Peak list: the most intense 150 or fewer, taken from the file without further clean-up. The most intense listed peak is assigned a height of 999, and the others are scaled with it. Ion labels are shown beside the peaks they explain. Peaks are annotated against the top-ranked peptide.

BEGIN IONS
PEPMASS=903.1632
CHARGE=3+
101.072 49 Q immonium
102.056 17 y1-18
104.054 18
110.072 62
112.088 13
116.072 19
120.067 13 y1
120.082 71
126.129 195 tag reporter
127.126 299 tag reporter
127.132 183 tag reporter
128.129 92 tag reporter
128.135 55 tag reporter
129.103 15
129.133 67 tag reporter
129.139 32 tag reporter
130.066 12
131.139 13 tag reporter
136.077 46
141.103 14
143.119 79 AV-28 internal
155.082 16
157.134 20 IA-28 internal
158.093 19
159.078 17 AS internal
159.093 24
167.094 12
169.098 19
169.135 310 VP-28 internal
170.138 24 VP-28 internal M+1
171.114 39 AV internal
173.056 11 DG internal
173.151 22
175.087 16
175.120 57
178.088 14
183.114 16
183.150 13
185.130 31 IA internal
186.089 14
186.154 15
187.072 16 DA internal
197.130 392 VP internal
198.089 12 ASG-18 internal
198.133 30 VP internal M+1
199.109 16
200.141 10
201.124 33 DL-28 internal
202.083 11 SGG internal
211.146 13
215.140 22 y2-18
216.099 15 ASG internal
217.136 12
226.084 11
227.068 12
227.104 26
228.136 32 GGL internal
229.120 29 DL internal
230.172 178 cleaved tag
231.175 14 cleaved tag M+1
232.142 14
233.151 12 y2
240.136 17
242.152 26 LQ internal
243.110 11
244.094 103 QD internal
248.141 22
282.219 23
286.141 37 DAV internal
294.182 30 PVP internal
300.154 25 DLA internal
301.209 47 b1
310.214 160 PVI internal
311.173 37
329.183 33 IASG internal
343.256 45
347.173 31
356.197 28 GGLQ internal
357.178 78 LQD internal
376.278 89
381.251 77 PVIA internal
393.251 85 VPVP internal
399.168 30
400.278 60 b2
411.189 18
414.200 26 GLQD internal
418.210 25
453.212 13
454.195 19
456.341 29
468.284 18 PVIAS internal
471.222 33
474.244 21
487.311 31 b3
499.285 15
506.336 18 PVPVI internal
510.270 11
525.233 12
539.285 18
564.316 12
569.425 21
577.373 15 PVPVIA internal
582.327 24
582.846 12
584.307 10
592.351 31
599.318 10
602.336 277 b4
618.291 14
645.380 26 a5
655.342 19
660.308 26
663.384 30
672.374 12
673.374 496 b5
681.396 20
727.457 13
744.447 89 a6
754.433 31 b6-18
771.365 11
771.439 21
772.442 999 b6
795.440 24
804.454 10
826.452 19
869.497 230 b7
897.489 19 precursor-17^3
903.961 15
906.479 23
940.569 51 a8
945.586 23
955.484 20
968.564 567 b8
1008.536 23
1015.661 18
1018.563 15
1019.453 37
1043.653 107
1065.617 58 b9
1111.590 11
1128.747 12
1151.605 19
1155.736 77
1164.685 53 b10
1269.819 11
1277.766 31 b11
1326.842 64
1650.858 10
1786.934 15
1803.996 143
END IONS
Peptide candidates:
#1 (+229.16)-AVSDAVPVPVIASGGVGGLQDLADGIT - 0.90
Elemental formula: C116[13C]4H200N29[15N]O40
Precursor mass error: +1.3 ppm
Intensity explained: 74%
Protein match: Imidazole glycerol phosphate synthase subunit HisF (hisF, Q0K693)
Protein positions: 194-220
Measured neutral mass: 2706.468 Da
Cleavage: one end was not made by the enzyme
Residues the ladder does not order: A12-G25

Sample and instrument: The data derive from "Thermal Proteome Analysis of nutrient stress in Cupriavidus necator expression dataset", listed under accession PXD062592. Organism(s): Cupriavidus necator H16. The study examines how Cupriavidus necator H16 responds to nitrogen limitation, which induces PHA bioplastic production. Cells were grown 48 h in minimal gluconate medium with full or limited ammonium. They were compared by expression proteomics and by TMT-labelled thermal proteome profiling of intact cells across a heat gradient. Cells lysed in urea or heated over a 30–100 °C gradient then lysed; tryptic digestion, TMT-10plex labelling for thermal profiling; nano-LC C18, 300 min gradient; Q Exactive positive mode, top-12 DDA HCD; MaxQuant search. Sample details: strain: H16; material: cells. enzyme=trypsin. Data were collected on Q Exactive. Note that fragments of known charge are reported as if singly charged.